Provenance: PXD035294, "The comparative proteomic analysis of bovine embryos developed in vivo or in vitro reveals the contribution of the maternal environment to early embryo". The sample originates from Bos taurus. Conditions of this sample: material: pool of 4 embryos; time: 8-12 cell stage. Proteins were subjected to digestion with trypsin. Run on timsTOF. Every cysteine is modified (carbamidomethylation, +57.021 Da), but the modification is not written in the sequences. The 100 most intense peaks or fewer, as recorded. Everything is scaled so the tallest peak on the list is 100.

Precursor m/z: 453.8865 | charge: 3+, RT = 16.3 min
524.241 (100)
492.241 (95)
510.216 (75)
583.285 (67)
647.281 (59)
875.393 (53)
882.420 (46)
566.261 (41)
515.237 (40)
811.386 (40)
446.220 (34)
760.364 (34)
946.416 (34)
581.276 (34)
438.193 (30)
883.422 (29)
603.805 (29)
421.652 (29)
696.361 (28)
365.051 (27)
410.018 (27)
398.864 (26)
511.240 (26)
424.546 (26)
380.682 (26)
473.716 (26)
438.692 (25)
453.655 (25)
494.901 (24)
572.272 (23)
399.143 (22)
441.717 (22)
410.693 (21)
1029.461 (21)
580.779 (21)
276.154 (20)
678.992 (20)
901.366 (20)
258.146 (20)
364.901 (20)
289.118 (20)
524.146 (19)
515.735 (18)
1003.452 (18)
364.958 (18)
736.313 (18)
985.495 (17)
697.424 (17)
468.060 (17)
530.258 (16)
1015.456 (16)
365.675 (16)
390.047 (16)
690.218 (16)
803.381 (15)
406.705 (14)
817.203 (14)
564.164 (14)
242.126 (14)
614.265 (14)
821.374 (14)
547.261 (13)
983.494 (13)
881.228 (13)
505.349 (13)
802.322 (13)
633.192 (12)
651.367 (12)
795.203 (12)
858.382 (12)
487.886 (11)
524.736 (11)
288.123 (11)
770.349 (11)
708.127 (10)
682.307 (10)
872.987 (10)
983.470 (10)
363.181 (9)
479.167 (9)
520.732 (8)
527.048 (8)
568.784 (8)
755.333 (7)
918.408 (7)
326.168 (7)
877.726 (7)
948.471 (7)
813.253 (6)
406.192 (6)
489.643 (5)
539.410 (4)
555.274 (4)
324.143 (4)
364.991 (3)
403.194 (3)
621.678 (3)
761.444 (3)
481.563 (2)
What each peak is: 524.241 (y9++), 492.241 (y9-CH4SO++), 510.216 (y4+), 647.281 (y5+), 875.393 (y7+), 515.237 (y9-H2O++), 811.386 (y7-CH4SO+), 446.220 (y4-CH4SO+), 760.364 (y6+), 946.416 (y8+), 438.193 (y7++), 696.361 (b7-NH3+), 380.682 (y6++), 473.716 (y8++), 438.692 (y7++ M+1), 572.272 (y10-NH3++), 441.717 (y8-CH4SO++), 1029.461 (y9-H2O+), 580.779 (y10++), 276.154 (y2+), 258.146 (y2-H2O+), 515.735 (y9-H2O++ M+1), 858.382 (y7-NH3+), 983.470 (y9-CH4SO+), 324.143 (y5++)
Peptide candidates: {"AQLTADLHSM[+15.9949]EK": "99%"}
PTMs: oxidation on M10
Share of listed intensity explained: 43%
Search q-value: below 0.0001
Organism: Bos taurus
Precursor neutral mass: 1358.638 Da